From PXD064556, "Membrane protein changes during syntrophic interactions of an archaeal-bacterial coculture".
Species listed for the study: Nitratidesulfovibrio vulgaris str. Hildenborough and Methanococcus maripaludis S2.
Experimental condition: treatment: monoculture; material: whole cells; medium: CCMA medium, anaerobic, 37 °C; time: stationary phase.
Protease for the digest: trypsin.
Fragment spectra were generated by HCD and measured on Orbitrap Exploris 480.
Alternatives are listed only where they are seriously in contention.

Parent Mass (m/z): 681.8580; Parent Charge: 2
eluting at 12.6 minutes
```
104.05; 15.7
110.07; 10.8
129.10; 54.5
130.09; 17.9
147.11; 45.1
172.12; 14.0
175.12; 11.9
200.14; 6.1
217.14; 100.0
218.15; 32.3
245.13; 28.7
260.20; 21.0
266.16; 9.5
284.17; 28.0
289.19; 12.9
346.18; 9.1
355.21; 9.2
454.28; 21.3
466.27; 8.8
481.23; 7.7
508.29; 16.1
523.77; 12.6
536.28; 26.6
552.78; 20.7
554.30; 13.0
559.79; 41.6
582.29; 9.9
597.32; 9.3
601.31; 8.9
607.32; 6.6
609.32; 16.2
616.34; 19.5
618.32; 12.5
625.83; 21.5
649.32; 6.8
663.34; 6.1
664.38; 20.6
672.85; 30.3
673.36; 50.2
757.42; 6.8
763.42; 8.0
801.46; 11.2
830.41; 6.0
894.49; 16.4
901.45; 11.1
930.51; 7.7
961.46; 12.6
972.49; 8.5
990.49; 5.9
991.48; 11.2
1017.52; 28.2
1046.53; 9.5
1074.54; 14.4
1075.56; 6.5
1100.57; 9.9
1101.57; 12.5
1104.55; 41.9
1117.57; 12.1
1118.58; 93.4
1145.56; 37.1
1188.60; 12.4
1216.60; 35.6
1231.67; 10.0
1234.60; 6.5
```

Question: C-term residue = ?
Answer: Lysine (K)

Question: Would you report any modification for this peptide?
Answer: None.

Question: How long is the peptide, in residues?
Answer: It contains 12 residues.

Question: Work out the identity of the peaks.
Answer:
mz,ion
147.11,y1 +K
218.15,y2 +A
289.19,y3 +A
801.46,y7
930.51,y8 +E
1017.52,y9 +S
1118.58,y10 +T
559.79,y10(2+)
1231.67,y11 +I
616.34,y11(2+)
245.13,b2 +MI
346.18,b3 +T
961.46,b8
481.23,b8(2+)
1074.54,b9 +L
1145.56,b10 +A
1216.60,b11 +A
129.10,y1-H2O
130.09,y1-NH3
200.14,y2-H2O
1100.57,y10-H2O
1101.57,y10-NH3
607.32,y11-H2O(2+)
217.14,a2
1046.53,a9
1117.57,a10
1188.60,a11
672.85,p-H2O(2+)
104.05,M immonium

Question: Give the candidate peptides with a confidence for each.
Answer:
1) MITSEERNLAAK [0.99]
Likely co-fragmented peptide: IGGELHRPEDLK (2+, m/z 682.37): y2 260.20, y6 757.42, b7 763.42, y7 894.49, b10 1104.55